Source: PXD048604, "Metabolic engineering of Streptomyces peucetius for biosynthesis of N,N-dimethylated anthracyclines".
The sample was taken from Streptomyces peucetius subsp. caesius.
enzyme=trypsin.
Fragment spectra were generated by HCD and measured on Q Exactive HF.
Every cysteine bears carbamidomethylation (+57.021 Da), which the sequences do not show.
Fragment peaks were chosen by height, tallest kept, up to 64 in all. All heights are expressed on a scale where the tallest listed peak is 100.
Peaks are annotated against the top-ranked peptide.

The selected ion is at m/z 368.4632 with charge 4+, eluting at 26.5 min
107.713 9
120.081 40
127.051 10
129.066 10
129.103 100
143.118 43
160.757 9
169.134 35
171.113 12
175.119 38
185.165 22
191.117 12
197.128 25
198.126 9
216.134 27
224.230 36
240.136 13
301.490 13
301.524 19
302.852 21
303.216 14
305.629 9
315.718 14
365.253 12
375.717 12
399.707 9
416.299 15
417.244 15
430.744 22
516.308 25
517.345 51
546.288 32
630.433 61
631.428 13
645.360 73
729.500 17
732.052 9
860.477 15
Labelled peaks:
175.119 → y1
303.216 → y2
416.299 → y3
517.345 → y4
630.433 → y5
315.718 → y5 2+
729.500 → y6
365.253 → y6 2+
240.136 → b2-H2O
Top candidate: EKTGNDPVITLKR (99%)
Molecular formula: C63H111N19O21; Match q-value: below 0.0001; Observed mass: 1469.824 Da; Order taken from the database: E1-P7